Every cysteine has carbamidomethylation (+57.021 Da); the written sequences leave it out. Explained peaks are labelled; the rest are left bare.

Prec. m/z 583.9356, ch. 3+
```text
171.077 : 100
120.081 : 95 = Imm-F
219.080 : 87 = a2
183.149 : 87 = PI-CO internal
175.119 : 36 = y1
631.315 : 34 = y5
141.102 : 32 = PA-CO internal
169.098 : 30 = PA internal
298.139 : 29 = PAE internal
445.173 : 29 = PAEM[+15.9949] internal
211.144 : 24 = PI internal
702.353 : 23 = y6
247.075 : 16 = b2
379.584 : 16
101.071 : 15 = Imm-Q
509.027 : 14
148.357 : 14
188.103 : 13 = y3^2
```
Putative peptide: DMPIPAEM[+15.9949]FAQQAER [0.85]
Theoretical neutral mass: 1748.7862 Da
Precursor error: -0.7 ppm
Intensity explained: 79%
Bonds covered: 5 of 14
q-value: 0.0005
Protein match: Trigger factor (tig, Q0KBK5)
Protein positions: 344-358
Protein's organism: Cupriavidus necator
Neutral mass: 1748.785 Da
Residues whose order the peaks leave open: D1-M2, P3-F9, A13-E14

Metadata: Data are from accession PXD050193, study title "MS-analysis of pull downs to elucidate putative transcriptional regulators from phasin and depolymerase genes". Sample: Cupriavidus necator H16. The sample: strain: Re2058/pCB113 (derived from H16); material: promoter pull-down eluate from crude protein extract; medium: mineral salts medium with canola oil and urea; treatment: promoter DNA pull-down. The proteins had been digested by trypsin. Measurements were performed with Q Exactive HF as the instrument. Fragment peaks have been charge-reduced to 1+ wherever their charge could be determined.